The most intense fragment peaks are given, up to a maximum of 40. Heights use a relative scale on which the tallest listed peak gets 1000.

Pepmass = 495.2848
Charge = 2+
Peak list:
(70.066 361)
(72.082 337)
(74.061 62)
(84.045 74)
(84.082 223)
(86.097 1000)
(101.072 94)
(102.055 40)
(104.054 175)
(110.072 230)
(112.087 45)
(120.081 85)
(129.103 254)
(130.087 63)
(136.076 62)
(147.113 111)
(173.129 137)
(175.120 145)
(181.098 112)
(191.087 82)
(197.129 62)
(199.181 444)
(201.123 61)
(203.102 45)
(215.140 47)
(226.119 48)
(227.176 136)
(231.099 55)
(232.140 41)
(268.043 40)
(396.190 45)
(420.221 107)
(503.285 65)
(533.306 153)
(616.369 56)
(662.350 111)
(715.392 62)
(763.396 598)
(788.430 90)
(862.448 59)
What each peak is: 175.12 y1; 420.22 y4; 533.31 y5; 662.35 y6; 763.40 y7; 227.18 b2; 199.18 a2; 197.13 int IT-H2O; 203.10 int TE-CO; 215.14 int IT; 231.10 int TE; 74.06 immonium T; 84.05 immonium E-H2O; 86.10 immonium L/I; 102.06 immonium E; 112.09 immonium R-NH3
Best match: LITELTGSR (99%)
PTMs: none; Elemental formula: C42H76N12O15; Calculated monoisotopic mass: 988.5553 Da; Precursor mass error: -0.3 ppm; Share of listed intensity explained: 52%; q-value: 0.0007; Source protein: dTDP-glucose 4,6-dehydratase (strE2, A0ABY3YWX4); Species: Streptomyces rimosus

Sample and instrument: The sample was taken from Streptomyces rimosus subsp. rimosus. The sample: material: cells. Digestion was done with trypsin. Run on Q Exactive HF. Fragment peaks have been charge-reduced to 1+ wherever their charge could be determined.